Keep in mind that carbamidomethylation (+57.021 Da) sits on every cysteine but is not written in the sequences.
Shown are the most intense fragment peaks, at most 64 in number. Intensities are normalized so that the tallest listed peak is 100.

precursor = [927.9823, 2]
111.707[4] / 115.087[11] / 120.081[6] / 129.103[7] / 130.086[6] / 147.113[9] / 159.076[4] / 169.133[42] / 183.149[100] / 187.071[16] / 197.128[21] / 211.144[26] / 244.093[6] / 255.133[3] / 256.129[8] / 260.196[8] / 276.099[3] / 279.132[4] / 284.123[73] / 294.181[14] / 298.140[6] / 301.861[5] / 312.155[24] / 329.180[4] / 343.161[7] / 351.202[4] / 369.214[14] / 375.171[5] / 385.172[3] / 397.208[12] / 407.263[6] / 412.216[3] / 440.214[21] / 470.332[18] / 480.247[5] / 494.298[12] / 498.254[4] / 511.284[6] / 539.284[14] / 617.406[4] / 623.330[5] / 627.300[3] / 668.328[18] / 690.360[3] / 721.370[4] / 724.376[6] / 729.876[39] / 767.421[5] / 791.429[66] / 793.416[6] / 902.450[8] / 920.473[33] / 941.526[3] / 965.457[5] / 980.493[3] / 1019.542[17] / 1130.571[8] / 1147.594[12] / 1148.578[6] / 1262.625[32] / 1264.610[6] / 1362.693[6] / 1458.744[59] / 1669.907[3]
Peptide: GEPIPVDQVEPAESLFK (0.99)
PTMs: none
Monoisotopic mass: 1853.9411 Da
Intensity explained: 83%
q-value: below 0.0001
Observed mass: 1853.950 Da
Residues whose order the peaks leave open: G1-E2, P5-V6, P11-E13
Peak annotations: 183.149 int(PI-CO); 284.123 b3; 791.429 y7; 1458.744 y13; 169.133 int(PV-CO); 729.876 y13^2; 920.473 y8; 1262.625 y11; 211.144 int(PI); 312.155 int(PVD); 440.214 int(PVDQ); 197.128 int(PV); 668.328 int(PVDQVE); 1019.542 y9; 187.071 b2; 369.214 a4; 539.284 int(PVDQV); 294.181 y2; 1147.594 y10; 494.298 y4; 397.208 b4; 147.113 y1; 1130.571 y10-NH3; 256.129 a3; 343.161 int(VDQ); 129.103 y1-H2O; 244.093 int(DQ); 120.081 Imm-F; 130.086 y1-NH3; 298.140 int(EPA); 407.263 y3; 721.370 y13-NH3^2; 498.254 int(PAESL); 159.076 a2; 385.172 int(PAES)

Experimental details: Protease for the digest: trypsin. Measured on Q Exactive (HCD).